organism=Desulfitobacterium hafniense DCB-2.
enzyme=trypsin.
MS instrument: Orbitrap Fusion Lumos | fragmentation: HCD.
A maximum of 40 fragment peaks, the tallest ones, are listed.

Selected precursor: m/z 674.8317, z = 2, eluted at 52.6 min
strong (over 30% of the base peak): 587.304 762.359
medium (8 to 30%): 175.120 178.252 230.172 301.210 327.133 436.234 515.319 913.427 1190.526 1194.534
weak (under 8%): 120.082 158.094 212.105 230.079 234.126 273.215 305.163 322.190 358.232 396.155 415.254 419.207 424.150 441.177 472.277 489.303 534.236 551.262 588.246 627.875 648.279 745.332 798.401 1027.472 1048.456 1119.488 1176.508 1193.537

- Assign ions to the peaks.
  175.120	y1
322.190	y2
436.234	y3
551.262	y4
762.359	y6
1048.456	y10
301.210	b1
358.232	b2
415.254	b3
472.277	b4
587.304	b5
798.401	b7
913.427	b8
1027.472	b9
158.094	y1-17
305.163	y2-17
419.207	y3-17
534.236	y4-17
648.279	y5-17
745.332	y6-17
273.215	a1
212.105	PN internal
230.079	NN(deam) internal
327.133	DPN internal
441.177	PNN(deam)N internal
588.246	PNN(deam)NF internal
120.082	F immonium
230.172	tag ion

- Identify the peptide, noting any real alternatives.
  {"(tmt)-AGGGDPNN(deam)NFR": 0.99}

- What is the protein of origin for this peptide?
  Probable transcriptional regulatory protein Dhaf_3629 (Dhaf_3629, B8FQV9), residues 38 to 48.

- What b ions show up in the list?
  b1, b2, b3, b4, b5, b7, b8 and b9.

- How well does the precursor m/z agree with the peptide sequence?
  Expected m/z 674.8258; deviation +8.8 ppm.

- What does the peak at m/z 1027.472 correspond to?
  m/z 1027.472, ion b9, the first 9 residues (AGGGDPNNN), charge 1+.